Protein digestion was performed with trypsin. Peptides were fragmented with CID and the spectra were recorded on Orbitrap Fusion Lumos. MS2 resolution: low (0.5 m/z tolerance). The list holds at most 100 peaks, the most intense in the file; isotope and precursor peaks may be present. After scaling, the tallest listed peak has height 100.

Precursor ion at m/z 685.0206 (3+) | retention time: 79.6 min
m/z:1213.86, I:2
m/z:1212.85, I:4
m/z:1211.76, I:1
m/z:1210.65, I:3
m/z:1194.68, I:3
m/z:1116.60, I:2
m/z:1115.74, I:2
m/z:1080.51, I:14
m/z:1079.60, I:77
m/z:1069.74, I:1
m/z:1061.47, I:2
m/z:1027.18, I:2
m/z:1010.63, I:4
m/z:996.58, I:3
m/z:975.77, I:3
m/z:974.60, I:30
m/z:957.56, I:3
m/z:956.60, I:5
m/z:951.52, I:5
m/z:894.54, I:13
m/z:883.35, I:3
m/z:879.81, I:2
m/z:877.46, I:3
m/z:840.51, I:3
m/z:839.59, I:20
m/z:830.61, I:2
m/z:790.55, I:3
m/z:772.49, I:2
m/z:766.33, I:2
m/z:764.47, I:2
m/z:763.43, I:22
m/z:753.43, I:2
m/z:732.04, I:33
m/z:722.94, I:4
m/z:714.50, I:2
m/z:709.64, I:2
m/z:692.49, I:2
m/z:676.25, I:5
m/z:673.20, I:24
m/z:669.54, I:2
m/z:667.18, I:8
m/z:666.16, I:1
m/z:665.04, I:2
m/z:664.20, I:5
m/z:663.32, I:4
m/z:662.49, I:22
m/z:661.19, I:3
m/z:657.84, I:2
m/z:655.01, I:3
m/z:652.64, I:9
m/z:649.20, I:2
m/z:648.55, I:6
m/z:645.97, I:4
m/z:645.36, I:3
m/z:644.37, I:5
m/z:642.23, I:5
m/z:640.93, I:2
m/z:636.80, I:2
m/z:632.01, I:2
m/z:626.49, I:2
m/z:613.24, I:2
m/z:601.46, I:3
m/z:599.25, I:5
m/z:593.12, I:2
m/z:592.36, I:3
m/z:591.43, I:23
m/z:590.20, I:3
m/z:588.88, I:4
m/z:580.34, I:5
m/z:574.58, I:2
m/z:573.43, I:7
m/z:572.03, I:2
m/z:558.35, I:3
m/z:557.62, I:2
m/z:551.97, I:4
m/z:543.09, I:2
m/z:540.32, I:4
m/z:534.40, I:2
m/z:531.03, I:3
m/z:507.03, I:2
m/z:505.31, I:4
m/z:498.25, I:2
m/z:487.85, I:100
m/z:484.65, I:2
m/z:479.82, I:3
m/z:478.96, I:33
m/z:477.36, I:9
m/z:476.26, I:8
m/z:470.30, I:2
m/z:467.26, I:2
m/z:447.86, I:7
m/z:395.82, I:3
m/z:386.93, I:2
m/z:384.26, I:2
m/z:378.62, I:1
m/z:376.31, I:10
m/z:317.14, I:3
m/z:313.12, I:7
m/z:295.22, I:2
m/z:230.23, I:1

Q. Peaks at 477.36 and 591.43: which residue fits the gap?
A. Between the peaks lies a gap of 114.07, matching asparagine (N), for which the residue mass is 114.04.

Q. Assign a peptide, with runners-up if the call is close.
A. (tmt)-SMSLDMGQPSQANTK(tmt)
Chance of being right: 99%
Runners-up: -

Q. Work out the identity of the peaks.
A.
  487.85 y7(2+)
  1079.60 b8
  732.04 b12(2+)
  478.96 y7-H2O(2+)
  974.60 y7
  591.43 y3
  763.43 b5
  662.49 y4
  839.59 b14(2+)
  1080.51 b8 isotope
  894.54 b6
  376.31 y1
  477.36 y2
  476.26 b7(2+)
  573.43 y3-H2O
  648.55 b4
  956.60 y7-H2O
  951.52 b7
  588.88 b9(2+)
  551.97 y8(2+)
  645.97 y10(2+)
  540.32 b8(2+)
  663.32 y4 isotope
  790.55 y5
  592.36 y3 isotope
  395.82 y5(2+)
  975.77 y7 isotope
  574.58 y3-H2O isotope
  764.47 b5 isotope

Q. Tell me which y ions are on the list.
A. y1, y2, y3, y4, y5, y7, y8 and y10.

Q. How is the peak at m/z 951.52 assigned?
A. The annotation at m/z 951.52 is b7, which stands for the first 7 residues (SMSLDMG), charge 1+.

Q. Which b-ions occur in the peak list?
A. b4, b5, b6, b7, b8, b9, b12 and b14.